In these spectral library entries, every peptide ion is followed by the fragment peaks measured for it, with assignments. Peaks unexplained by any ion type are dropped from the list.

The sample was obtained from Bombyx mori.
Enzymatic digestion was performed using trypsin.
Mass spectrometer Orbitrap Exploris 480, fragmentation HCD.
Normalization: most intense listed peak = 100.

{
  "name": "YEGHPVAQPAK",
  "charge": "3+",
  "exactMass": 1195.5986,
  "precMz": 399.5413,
  "data": [[710.422, 25, "y7"], [613.370, 4, "y6"], [517.278, 3, "y10 2+"], [514.300, 5, "y5"], [508.274, 3, "y10-H2O 2+"], [426.234, 3, "y4-NH3"], [396.225, 8, "internal PVAQ"], [355.716, 4, "y7 2+"], [324.131, 12, "internal EGH"], [315.203, 16, "y3"], [306.120, 5, "internal EGH-H2O"], [268.165, 3, "internal PVA"], [265.119, 8, "a2"], [218.150, 3, "y2"], [147.113, 24, "y1"], [136.076, 100, "Y immonium"], [130.087, 14, "y1-NH3"], [129.102, 32, "y1-H2O"]]
}
Match probability: 99%

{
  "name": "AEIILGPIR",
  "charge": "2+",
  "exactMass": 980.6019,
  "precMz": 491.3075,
  "data": [[781.530, 32, "y7"], [668.448, 53, "y6"], [555.363, 100, "y5"], [442.278, 59, "y4"], [385.258, 11, "y3"], [314.172, 49, "b3"], [288.204, 12, "y2"], [201.087, 70, "b2"], [175.120, 46, "y1"], [173.093, 37, "a2"]]
}
Match probability: 99%

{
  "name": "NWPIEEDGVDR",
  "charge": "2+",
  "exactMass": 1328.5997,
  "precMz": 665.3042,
  "data": [[1215.571, 8, "y10"], [1029.488, 100, "y9"], [932.428, 18, "y8"], [819.349, 30, "y7"], [801.339, 5, "y7-H2O"], [690.307, 9, "y6"], [561.267, 7, "y5"], [515.245, 14, "y9 2+"], [446.237, 28, "y4"], [301.131, 10, "b2"], [284.104, 5, "b2-NH3"], [273.135, 62, "a2"], [175.120, 16, "y1"], [159.092, 23, "W immonium"]]
}
Match probability: 90%